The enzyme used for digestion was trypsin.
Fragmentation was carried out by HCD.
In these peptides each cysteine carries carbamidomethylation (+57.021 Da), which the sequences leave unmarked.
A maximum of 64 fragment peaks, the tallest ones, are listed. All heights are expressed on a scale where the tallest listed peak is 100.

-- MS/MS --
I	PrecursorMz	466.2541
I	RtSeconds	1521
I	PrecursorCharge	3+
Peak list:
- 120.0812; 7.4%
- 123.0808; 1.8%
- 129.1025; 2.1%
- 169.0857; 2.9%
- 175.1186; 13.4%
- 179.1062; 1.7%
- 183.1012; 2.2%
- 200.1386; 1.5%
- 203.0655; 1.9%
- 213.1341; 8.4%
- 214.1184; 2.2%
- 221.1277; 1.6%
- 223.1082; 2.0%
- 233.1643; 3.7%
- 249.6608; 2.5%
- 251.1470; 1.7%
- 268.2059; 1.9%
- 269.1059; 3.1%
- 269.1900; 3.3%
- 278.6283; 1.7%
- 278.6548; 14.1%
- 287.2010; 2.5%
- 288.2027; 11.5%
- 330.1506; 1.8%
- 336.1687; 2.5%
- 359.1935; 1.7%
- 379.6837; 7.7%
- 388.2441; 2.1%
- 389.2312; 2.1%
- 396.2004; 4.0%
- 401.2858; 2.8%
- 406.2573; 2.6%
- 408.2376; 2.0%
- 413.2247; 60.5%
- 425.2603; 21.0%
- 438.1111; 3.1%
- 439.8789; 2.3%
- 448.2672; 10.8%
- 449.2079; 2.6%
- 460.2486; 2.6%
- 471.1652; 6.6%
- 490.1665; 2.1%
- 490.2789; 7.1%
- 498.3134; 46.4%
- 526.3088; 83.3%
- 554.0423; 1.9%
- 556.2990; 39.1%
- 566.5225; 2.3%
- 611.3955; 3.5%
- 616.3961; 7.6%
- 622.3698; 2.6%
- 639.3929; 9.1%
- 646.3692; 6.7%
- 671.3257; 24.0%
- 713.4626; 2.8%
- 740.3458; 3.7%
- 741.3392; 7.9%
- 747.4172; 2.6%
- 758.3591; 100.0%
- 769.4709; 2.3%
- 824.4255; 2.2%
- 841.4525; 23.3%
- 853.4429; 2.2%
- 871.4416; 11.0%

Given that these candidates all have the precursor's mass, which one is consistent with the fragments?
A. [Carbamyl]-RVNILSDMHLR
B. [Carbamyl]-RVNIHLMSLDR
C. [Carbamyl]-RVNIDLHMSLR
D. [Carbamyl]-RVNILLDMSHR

Answer: A
Per candidate, the matched b and y ions number 15 for A, 4 for B, 5 for C and 7 for D.

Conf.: very high, 99%
Ion assignments:
y1 175.1186
SD internal 203.0655
y3^2+ 213.1341
VN internal 214.1184
MH internal 269.1059
y4^2+ 278.6548
y2 288.2027
y5^2+ 336.1687
y6^2+ 379.6837
b3-17 396.2004
y3-17 408.2376
b3 413.2247
y3 425.2603
parent-18^3+ 460.2486
SDMH internal 471.1652
a4 498.3134
b4 526.3088
y4 556.2990
a5 611.3955
b5-17 622.3698
b5 639.3929
y5 671.3257
y6-18 740.3458
y6-17 741.3392
y6 758.3591
b7-17 824.4255
b7 841.4525
y7 871.4416